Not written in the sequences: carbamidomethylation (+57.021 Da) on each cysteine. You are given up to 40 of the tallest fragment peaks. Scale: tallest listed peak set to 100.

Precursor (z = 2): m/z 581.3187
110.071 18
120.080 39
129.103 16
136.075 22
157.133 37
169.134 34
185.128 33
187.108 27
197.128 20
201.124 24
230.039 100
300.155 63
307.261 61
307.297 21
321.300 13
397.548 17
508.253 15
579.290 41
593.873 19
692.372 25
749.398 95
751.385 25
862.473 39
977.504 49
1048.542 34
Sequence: IADIGLAEFGR
Reliability: firm, 99%
Mods: none | Elemental formula: C52H84N14O16 | Precursor error: +3.3 ppm | Share of listed intensity explained: 53% | Backbone bonds with an ion: 7 of 10 | Observed mass: 1160.623 Da
Fragment matches:
110.071 18 unassigned
120.080 39 imm(F)
129.103 16 unassigned
136.075 22 unassigned
157.133 37 a2
169.134 34 unassigned
185.128 33 b2
187.108 27 unassigned
197.128 20 unassigned
201.124 24 unassigned
230.039 100 unassigned
300.155 63 b3
307.261 61 unassigned
307.297 21 unassigned
321.300 13 unassigned
397.548 17 unassigned
508.253 15 y4
579.290 41 y5
593.873 19 unassigned
692.372 25 y6
749.398 95 y7
751.385 25 unassigned
862.473 39 y8
977.504 49 y9
1048.542 34 y10

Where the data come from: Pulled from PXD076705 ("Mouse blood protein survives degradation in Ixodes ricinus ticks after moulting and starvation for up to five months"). The sample was taken from Ixodes ricinus. The enzyme used for digestion was trypsin. The mass spectrometer used was Q Exactive HF, with HCD as the fragmentation method.